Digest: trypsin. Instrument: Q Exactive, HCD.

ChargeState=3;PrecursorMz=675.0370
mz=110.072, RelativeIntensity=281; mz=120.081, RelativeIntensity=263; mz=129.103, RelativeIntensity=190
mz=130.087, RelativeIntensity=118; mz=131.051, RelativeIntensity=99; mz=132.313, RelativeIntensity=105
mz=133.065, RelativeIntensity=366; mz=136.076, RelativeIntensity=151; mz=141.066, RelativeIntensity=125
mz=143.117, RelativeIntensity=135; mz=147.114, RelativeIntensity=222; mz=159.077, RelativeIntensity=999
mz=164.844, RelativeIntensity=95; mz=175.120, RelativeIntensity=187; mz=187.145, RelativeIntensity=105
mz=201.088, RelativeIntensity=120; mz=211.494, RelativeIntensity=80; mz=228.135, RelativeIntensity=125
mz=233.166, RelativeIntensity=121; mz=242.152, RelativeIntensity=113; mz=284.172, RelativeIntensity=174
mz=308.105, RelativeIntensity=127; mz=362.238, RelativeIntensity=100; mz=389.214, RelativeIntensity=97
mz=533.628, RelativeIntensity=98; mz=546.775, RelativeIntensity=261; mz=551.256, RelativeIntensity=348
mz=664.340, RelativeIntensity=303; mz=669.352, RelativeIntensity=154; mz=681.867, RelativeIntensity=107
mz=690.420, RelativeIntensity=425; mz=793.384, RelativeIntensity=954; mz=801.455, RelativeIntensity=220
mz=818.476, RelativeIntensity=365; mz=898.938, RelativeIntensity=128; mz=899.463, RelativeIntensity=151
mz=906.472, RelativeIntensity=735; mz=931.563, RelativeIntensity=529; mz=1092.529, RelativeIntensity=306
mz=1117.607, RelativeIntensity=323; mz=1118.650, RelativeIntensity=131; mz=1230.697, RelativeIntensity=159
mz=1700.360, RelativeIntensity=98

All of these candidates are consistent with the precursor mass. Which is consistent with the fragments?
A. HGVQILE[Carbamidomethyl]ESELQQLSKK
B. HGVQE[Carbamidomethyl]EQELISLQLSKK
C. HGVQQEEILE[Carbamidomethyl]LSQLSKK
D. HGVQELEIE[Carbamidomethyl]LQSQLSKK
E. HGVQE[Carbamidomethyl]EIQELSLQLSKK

D, peptide HGVQELEIE[Carbamidomethyl]LQSQLSKK. Count the b and y ions that match: 3 for A, 3 for B, 4 for C, 14 for D and 3 for E.

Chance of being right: 0.90
Fragment annotation:
- imm H, 110.072
- y1-H2O, 129.103
- y1-NH3, 130.087
- y1, 147.114
- VQ internal, 228.135
- LQ internal, 242.152
- y3, 362.238
- b9 2+, 546.775
- b5, 551.256
- b6, 664.340
- p-NH3 3+, 669.352
- y6, 690.420
- b7, 793.384
- y13 2+, 801.455
- y7, 818.476
- b8, 906.472
- y8, 931.563
- b9, 1092.529
- y9, 1117.607
- y10, 1230.697